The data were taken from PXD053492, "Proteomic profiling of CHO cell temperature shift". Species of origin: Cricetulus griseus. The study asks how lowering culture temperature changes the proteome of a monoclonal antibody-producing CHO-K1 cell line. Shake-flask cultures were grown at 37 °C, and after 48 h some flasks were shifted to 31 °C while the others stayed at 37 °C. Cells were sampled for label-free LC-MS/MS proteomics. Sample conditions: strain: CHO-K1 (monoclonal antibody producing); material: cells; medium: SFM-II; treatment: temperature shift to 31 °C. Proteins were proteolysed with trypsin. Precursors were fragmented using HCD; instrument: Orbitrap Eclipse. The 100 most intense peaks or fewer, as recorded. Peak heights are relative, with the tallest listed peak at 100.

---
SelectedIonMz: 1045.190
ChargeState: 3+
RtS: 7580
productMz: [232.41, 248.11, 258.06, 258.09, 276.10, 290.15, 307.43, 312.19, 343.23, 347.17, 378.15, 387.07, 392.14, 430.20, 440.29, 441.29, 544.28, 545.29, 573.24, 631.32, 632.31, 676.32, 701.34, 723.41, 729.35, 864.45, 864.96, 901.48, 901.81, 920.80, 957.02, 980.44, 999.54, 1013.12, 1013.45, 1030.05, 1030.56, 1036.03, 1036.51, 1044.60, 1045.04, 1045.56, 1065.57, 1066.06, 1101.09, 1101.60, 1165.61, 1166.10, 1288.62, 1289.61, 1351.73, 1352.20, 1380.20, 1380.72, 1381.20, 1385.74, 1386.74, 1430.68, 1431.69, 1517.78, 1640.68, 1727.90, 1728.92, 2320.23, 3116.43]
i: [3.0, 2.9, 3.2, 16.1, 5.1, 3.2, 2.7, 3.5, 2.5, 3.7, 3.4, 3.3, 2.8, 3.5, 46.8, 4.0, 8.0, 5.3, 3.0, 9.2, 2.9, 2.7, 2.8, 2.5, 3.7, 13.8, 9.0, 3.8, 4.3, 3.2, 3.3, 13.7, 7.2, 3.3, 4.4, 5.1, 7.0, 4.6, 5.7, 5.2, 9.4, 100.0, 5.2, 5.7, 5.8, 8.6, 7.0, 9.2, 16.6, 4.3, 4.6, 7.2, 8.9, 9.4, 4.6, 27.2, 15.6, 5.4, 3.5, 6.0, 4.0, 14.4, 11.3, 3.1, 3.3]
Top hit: GSMVGPFQEAAFALPISGMDKPVFTDPPVK, 0.90
Modified residues: none | Calculated monoisotopic mass: 3132.5664 Da | Explained intensity: 36% | Bonds covered: 12 of 29 | Stretches of unproven order: G1-M3, G5-F7, F12-L14, P15-I16, S17-K21, P22-D26, P28-K30
Peak identities: a3+ (248.11) | b3-H2O+ (258.09) | b3+ (276.10) | internal AAF (290.15) | y3+ (343.23) | internal GPFQ (430.20) | y4+ (440.29) | y4+ isotope (441.29) | b7+ (676.32) | y16++ (864.45) | y9+ (999.54) | y19++ (1030.05) | y20++ (1065.57) | y20++ isotope (1066.06) | y21++ (1101.09) | y21++ isotope (1101.60) | y22++ (1165.61) | y22++ isotope (1166.10) | y26++ (1380.20) | y14+ (1517.78) | y16+ (1727.90) | y16+ isotope (1728.92)